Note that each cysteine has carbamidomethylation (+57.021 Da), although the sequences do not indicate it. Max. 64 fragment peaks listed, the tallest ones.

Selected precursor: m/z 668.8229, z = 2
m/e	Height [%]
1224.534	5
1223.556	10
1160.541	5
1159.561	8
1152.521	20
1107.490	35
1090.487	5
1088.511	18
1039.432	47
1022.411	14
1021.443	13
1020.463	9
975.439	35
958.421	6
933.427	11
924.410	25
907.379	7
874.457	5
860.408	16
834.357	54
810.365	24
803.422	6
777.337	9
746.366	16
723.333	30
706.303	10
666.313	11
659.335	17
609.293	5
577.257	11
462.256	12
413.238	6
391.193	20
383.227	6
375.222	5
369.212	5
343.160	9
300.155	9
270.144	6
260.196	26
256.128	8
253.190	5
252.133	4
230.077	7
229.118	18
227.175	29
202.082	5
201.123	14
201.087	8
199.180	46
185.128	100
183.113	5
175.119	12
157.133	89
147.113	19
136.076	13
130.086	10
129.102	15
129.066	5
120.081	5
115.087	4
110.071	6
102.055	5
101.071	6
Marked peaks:
- 129.102: y1-H2O
- 130.086: y1-NH3
- 147.113: y1
- 157.133: a2
- 185.128: b2
- 201.123: int ID-CO
- 202.082: int NS
- 229.118: int ID
- 230.077: int DN
- 260.196: y2
- 300.155: int AID
- 343.160: int IDN
- 375.222: y3
- 413.238: b4
- 462.256: y4
- 609.293: y5
- 659.335: y7-CH4SO
- 666.313: y6
- 706.303: y7-NH3
- 723.333: y7
- 746.366: y8-CH4SO
- 810.365: y8
- 860.408: y9-CH4SO
- 907.379: y9-NH3
- 924.410: y9
- 975.439: y10-CH4SO
- 1022.411: y10-NH3
- 1039.432: y10
- 1152.521: y11
- 1159.561: y12-CH4SO
- 1223.556: y12
Call: IAIDNSGGM[Oxidation]SDLK (99%)
Mods: oxidation on M9
Molecular formula: C54H93N15O22S
Calculated monoisotopic mass: 1335.6340 Da
Intensity explained: 62%
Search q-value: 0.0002
Source protein: DNA polymerase zeta catalytic subunit (D9Q98_000516, A0A9D4TZ63)
Organism: Chlorella vulgaris
Measured neutral mass: 1335.631 Da
Another precursor seems to contribute: ILSSVGAEADSER, 2+, precursor 667.33. Ions: y1 175.119, b2 227.175, y3 391.193, y5 577.257, y7 777.337, y8 834.357, y9 933.427, y10 1020.463, y11 1107.490

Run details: The sample originates from Chlorella vulgaris. Pellets bead-homogenised in TRIS/NaCl/TCEP buffer with CHAPS rinse; acetone precipitation, TCEP reduction, iodoacetamide alkylation, trypsin digestion, C18 stage-tip desalting; nano-LC reversed-phase C18 245 min gradient on Q Exactive, DDA Top10 HCD, label-free. The sample: material: whole cells; treatment: spark discharge; extract: pellet; time: directly processed. The digestion used trypsin. Instrument = Q Exactive; fragmentation = HCD.